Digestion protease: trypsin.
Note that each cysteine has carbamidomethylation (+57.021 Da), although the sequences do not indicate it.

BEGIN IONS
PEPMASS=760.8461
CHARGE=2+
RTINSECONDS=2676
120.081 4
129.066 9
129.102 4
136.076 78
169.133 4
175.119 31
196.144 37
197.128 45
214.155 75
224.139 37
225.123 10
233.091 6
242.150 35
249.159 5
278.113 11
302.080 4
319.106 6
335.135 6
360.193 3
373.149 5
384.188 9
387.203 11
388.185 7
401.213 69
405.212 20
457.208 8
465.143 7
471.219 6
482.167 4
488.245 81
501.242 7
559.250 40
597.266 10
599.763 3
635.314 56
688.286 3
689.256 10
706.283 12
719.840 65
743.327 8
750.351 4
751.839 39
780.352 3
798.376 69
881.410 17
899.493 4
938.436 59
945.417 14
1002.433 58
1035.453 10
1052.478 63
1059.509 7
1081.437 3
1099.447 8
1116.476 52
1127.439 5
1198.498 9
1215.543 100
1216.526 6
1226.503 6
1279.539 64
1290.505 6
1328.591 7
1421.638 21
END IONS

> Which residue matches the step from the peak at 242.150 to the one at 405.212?
gap=163.062; residue=tyrosine (Y); residue mass=163.063

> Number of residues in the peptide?
The peptide has 12 residues.

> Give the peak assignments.
imm(F) at 120.081, imm(Y) at 136.076, y1 at 175.119, a2 at 214.155, b2-H2O at 224.139, b2-NH3 at 225.123, b2 at 242.150, internal YN at 278.113, internal NGM[+15.9949] at 319.106, internal YNG at 335.135, y3-NH3 at 384.188, b3-H2O at 387.203, b3-NH3 at 388.185, y3 at 401.213, b3 at 405.212, y4-NH3 at 471.219, internal YNGM[+15.9949] at 482.167, y4 at 488.245, b4-H2O at 501.242, b5-NH3 at 559.250, y5 at 635.314, b6-NH3 at 706.283, prec-H2O++ at 751.839, y6 at 798.376, y7-CH4SO at 881.410, y8-CH4SO at 938.436, y7 at 945.417, y8 at 1002.433, y9-CH4SO at 1052.478, y9-NH3 at 1099.447, y9 at 1116.476, y10-CH4SO at 1215.543, y10 at 1279.539

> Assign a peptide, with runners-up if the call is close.
QLYNGM[+15.9949]YFSPER
Reliability: high

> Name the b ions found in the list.
b2 and b3.

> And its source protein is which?
Argininosuccinate synthase (SMACR_05724, A0A8S9A3T6), residues 324 to 335.

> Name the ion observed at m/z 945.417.
What appears at m/z 945.417 is y7, namely the last 7 residues (MYFSPER), charge 1+.